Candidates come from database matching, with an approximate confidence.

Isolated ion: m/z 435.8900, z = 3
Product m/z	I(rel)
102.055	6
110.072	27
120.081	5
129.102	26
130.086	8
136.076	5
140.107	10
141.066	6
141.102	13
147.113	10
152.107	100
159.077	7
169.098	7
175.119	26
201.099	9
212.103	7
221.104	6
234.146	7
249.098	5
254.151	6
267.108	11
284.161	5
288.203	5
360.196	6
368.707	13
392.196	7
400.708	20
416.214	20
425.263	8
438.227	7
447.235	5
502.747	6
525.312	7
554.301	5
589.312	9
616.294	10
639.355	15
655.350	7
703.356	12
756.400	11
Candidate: SK[Crotonyl]EHTTEHLR
How sure: high
Modifications: crotonylation on K2
Error: +0.7 ppm
Matched intensity: 25%
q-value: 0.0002
From protein: Uncharacterized protein YqjD (yqjD, P64583)
Location: 2-11
Measured neutral mass: 1304.648 Da
Labelled peaks: 102.055: E immonium | 110.072: H immonium | 175.119: y1 | 284.161: b2 | 288.203: y2 | 425.263: y3 | 438.227: y7-H2O(2+) | 447.235: y7(2+) | 502.747: y8-H2O(2+) | 554.301: y4 | 655.350: y5 | 756.400: y6

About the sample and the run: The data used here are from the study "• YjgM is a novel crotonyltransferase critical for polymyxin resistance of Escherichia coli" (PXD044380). Species sampled: Escherichia coli. Experimental condition: material: whole-cell protein; genotype: wild type; extract: crotonyl-lysine peptide enrichment. Protease: trypsin. Instrument: Q Exactive (fragmentation by HCD).